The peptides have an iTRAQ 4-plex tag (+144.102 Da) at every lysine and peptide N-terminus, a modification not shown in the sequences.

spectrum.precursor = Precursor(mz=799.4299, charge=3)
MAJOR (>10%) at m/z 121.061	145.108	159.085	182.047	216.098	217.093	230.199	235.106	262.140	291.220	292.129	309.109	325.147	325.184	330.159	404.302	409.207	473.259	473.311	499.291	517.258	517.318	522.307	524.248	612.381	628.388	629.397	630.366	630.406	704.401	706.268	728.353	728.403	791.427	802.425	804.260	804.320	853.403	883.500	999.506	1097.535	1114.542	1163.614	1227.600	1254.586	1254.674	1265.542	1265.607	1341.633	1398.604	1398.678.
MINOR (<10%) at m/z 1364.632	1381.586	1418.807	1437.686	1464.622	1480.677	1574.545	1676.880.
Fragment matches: 409.207 y3 +FSR, 524.248 y4 +D, 999.506 y8, 1114.542 y9 +D, 1227.600 y10 +L, 1341.633 y11 +N, 1398.678 y12 +G, 517.318 b4, 630.406 b5 +I, 1097.535 y9-NH3, 1381.586 y12-NH3, 499.291 b4-H2O, 612.381 b5-H2O, 230.199 a1, 145.108 intact tag
Sequences that fit:
1. LTGTIPASLGNLDFNTIDFSR (0.90)
Modifications: only the fixed ones
Elemental formula: C104[13C]3H170N27[15N]O34
Bonds covered: 9 of 20
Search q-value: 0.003
From protein: Uncharacterized protein (COLO4_36120, A0A1R3GB26)
Protein's organism: Corchorus olitorius
Observed mass: 2395.268 Da
Order taken from the database: L1-T4, P6-L9, F14-I17, F19-R21

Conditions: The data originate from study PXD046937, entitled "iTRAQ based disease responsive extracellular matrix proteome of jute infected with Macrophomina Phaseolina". The specimen is from Corchorus olitorius. Experimental condition: run type: fraction series; material: seedling extracellular matrix; extract: CaCl2-extracted cell wall proteins; itraq mix: uninfected control (114), Macrophomina phaseolina infected 24 h (115), 48 h (116), 96 h (117); fraction: SCX fraction 6. The peptides result from digestion with trypsin. Acquisition instrument: TripleTOF 6600.